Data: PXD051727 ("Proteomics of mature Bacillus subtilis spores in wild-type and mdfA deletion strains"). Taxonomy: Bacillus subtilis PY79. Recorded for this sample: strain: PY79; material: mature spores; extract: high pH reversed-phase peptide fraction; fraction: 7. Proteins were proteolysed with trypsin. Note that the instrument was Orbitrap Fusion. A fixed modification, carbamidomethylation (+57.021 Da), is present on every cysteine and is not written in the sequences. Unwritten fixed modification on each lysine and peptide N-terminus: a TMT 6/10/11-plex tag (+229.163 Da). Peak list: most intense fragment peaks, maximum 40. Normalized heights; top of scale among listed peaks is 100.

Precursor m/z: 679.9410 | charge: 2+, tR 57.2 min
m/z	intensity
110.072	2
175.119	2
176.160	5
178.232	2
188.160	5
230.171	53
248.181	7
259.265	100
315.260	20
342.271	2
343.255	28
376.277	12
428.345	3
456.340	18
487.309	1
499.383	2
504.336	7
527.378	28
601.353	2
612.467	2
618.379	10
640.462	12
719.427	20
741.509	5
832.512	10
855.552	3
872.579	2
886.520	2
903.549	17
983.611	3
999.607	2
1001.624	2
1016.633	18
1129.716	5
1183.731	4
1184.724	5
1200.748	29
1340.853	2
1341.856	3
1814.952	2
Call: IIAITNQK (99%)
Precursor mass error: -1.8 ppm
Matched intensity: 61%
Identified fragments:
110.072	2	?
175.119	2	?
176.160	5	?
178.232	2	?
188.160	5	?
230.171	53	cleaved tag
248.181	7	?
259.265	100	?
315.260	20	a1
342.271	2	?
343.255	28	b1
376.277	12	y1
428.345	3	a2
456.340	18	b2
487.309	1	y2-17
499.383	2	a3
504.336	7	y2
527.378	28	b3
601.353	2	y3-17
612.467	2	a4
618.379	10	y3
640.462	12	b4
719.427	20	y4
741.509	5	b5
832.512	10	y5
855.552	3	b6
872.579	2	?
886.520	2	y6-17
903.549	17	y6
983.611	3	b7
999.607	2	y7-17
1001.624	2	?
1016.633	18	y7
1129.716	5	?
1183.731	4	?
1184.724	5	?
1200.748	29	?
1340.853	2	?
1341.856	3	?
1814.952	2	?